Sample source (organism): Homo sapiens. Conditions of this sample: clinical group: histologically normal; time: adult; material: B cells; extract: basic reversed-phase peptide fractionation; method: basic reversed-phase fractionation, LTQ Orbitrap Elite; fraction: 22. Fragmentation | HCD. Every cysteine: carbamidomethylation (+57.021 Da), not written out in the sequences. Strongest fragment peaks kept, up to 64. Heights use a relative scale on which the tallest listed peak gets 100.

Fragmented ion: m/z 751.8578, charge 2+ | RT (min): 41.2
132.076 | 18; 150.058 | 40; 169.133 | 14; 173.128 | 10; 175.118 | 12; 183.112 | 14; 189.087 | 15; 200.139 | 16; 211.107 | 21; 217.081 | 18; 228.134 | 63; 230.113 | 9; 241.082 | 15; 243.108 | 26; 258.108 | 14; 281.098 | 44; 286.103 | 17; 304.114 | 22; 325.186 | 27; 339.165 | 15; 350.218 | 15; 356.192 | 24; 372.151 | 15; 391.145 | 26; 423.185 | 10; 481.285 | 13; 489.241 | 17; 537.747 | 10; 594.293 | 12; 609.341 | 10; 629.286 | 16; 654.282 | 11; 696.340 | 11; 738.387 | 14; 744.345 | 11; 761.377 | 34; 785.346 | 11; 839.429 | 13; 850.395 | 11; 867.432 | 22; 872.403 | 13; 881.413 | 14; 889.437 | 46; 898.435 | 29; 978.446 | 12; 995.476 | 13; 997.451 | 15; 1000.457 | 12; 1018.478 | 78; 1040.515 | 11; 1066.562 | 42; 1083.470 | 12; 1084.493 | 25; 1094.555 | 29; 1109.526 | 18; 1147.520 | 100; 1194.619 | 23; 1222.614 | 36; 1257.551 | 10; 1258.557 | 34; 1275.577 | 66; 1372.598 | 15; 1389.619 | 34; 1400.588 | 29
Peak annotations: y9 = 1147.520; y8 = 1018.478; y10 = 1275.577; b2 = 228.134; y7 = 889.437; y2 = 281.098; a9 = 1066.562; y1 = 150.058; b10 = 1222.614; y11 = 1389.619; y10-NH3 = 1258.557; y6 = 761.377; b7 = 898.435; b9 = 1094.555; int. PVQ = 325.186; int. NQ = 243.108; y3-H2O = 391.145; b3 = 356.192; a10 = 1194.619; b2-NH3 = 211.107; b8-H2O^2+ = 489.241; y10-H2O^2+ = 629.286; a2 = 200.139; y11-NH3 = 1372.598; b3-NH3 = 339.165; int. NQE = 372.151; int. QE = 258.108; b7-NH3 = 881.413; y7-NH3 = 872.403; int. QRPV = 481.285; y6-NH3 = 744.345; int. QE-CO = 230.113
Likeliest peptide: INQEEQRPVQMM
Match probability: 0.99
Elemental formula: C61H103N19O21S2; Theoretical neutral mass: 1501.7017 Da; Share of listed intensity explained: 68%; From protein: Serpin B9 (SERPINB9, P50453); Location: 187-198; Measured neutral mass: 1501.701 Da; Stretches of unproven order: P8-V9